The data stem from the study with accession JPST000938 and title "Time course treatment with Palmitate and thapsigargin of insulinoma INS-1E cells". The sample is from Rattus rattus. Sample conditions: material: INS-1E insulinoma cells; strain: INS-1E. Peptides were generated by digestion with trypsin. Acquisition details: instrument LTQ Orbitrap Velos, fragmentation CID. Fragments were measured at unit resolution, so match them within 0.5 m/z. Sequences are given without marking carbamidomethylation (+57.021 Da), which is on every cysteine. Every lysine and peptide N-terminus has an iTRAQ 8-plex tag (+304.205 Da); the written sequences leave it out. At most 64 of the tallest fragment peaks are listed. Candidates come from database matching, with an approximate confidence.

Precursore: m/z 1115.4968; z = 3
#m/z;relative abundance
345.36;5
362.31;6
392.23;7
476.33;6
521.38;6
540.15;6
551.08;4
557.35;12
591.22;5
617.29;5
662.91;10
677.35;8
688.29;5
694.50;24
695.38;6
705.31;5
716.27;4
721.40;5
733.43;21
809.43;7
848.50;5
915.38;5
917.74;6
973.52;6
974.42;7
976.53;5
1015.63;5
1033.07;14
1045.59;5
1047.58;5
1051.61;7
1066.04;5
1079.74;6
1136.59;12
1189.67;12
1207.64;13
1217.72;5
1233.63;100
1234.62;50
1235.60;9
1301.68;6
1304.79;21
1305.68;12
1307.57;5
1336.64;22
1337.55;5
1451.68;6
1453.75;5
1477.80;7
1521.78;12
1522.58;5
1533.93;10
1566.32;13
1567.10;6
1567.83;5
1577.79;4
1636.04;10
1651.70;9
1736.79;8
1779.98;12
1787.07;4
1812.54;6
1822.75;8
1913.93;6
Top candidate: SGAAAAENACEDDSCVQAPPTEDHPDVAR 99%
Precursor mass error: +1.8 ppm; Protein match: Consortin, connexin sorting protein (Cnst, A0A8I5ZKG8); Position in protein: 452-480; Neutral mass: 3343.469 Da; Stretches of unproven order: G2-A6, E7-N8, D13-Q17, P20-E22, P25-D26, V27-R29
Peaks accounted for:
345.36 y3
557.35 y5
694.50 y6
809.43 y7
1136.59 y10
1233.63 y11
617.29 y11^2
1304.79 y12
392.23 b1
733.43 b6
976.53 b8
1047.58 b9
1207.64 b10
1336.64 b11
1451.68 b12
677.35 y6-NH3
1189.67 b10-H2O
695.38 y6 M+1
1234.62 y11 M+1
1305.68 y12 M+1
1337.55 b11 M+1